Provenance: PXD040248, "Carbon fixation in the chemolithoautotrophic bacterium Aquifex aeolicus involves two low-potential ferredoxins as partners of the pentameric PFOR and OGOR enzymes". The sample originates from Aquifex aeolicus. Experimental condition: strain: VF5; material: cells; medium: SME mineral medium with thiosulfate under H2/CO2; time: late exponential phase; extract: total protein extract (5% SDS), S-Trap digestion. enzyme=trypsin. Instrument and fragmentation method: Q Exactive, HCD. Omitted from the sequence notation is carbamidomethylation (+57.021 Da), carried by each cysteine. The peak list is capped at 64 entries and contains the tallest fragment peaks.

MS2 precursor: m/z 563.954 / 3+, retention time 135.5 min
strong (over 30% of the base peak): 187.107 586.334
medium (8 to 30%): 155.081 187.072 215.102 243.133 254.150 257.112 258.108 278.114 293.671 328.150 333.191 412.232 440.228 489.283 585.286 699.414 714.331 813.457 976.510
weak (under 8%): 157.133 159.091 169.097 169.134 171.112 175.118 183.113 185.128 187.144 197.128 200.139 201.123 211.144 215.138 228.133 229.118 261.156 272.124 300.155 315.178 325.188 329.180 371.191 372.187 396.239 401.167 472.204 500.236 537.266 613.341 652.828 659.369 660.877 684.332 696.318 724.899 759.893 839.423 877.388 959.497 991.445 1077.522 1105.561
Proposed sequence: DVGEALEYNIPGVWK, probability 99%
PTMs: none | Elemental formula: C78H116N18O24 | Calculated monoisotopic mass: 1688.8410 Da | Cleavages seen: 11 of 14 | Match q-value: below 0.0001 | Taxon: Aquifex aeolicus | Order taken from the database: D1-V2, G12-V13, W14-K15
Fragment ions: y5 = 586.334, a2 = 187.107, int. PGV = 254.150, y2 = 333.191, y5^2 = 293.671, int. GEA = 258.108, b2 = 215.102, int. YN = 278.114, b7 = 714.331, y4 = 489.283, int. GE = 187.072, y8 = 976.510, int. LE = 243.133, y7 = 813.457, b6 = 585.286, int. PGVW = 440.228, int. PG = 155.081, y6 = 699.414, int. LE-CO = 215.138, Imm-W = 159.091, b5 = 472.204, y9 = 1105.561, int. NI-CO = 200.139, int. AL-CO = 157.133, b8 = 877.388, int. AL = 185.128, b3 = 272.124, b4 = 401.167, int. GEAL = 371.191, y8-NH3 = 959.497, b9 = 991.445, int. NIP = 325.188, b7-H2O = 696.318, int. IP = 211.144, int. NI = 228.133